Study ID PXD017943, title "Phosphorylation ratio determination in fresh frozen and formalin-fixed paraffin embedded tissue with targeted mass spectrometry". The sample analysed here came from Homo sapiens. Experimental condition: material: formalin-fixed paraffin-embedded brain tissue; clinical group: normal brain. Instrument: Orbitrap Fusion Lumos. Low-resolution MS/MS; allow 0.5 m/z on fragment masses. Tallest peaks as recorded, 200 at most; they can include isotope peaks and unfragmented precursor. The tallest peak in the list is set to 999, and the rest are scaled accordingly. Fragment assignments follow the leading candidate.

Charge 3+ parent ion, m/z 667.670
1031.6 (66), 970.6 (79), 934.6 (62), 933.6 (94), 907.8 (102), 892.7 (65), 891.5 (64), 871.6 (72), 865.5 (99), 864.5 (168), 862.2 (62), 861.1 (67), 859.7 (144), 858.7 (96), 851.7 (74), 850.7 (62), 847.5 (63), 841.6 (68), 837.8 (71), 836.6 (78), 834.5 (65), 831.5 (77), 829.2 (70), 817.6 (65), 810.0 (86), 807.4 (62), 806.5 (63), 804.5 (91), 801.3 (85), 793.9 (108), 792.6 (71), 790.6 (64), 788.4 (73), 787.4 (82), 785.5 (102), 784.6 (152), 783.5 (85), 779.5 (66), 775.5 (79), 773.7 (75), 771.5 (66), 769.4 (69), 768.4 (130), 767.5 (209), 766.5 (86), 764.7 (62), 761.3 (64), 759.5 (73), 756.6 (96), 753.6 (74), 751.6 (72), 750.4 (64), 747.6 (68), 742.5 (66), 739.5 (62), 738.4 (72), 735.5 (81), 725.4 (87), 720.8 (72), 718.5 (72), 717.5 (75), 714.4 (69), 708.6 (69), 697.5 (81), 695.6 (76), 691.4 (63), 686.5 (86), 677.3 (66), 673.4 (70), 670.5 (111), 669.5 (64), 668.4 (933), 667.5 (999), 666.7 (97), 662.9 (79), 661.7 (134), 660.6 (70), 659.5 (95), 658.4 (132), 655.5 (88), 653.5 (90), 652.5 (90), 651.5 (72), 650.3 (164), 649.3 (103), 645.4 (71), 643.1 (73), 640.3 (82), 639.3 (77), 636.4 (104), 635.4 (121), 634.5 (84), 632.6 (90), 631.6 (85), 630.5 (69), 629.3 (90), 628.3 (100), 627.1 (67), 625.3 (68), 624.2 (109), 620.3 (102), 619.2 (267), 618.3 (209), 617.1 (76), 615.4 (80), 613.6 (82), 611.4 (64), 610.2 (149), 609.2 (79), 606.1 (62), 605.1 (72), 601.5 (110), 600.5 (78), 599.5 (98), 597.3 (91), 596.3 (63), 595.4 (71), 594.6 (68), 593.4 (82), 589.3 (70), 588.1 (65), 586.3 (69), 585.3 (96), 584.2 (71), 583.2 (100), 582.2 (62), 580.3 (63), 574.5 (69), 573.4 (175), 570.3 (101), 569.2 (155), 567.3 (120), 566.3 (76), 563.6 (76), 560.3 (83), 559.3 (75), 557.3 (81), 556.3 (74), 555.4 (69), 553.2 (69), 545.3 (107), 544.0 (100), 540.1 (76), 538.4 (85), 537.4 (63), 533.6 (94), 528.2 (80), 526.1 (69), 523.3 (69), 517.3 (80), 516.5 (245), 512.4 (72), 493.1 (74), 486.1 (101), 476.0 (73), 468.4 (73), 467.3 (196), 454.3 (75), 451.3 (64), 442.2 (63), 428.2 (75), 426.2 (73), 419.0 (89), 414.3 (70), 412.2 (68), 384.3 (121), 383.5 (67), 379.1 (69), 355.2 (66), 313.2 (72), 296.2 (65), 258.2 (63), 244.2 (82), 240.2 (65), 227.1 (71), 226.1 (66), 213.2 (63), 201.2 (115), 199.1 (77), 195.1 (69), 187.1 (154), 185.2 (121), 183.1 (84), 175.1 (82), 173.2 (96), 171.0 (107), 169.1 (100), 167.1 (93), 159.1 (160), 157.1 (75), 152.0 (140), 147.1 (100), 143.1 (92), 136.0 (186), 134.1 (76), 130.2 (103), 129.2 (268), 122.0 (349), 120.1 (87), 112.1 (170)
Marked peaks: y(1) +K at 147.1, y(5) at 573.4, y(6) +P at 670.5, y(7) +P at 767.5, y(9) +PS[+79.9663] at 1031.6, y(9)++ at 516.5, y(13)++ at 708.6, y(16)++ +SKS at 859.7, b(2) +VS at 187.1, b(10) at 970.6, b(12)++ +PS[+79.9663] at 618.3, y(1)-H2O at 129.2, a(2) at 159.1, y(4) or b(10)++ at 486.1, precursor-H3PO4+++ at 635.4, precursor-H2O+++ at 661.7, y(5) M+1 at 574.5, y(7) M+1 at 768.4
Proposed peptide: VSPSKSPSLSPS[+79.9663]PPSPLEK - fairly confident; or VSPSKSPSLS[+79.9663]PSPPSPLEK - doubtful
Modified residues: phosphorylation on S12
Calculated mass: 1999.9867 Da
Bond coverage: 8 of 18
From protein: Microtubule-associated protein 1B (MAP1B, P46821)
Protein positions: 1251-1269
Organism: Homo sapiens
Precursor neutral mass: 1999.988 Da
Stretches of unproven order: V1-S2, S4-S6, P7-S10, P11-S12, S15-E18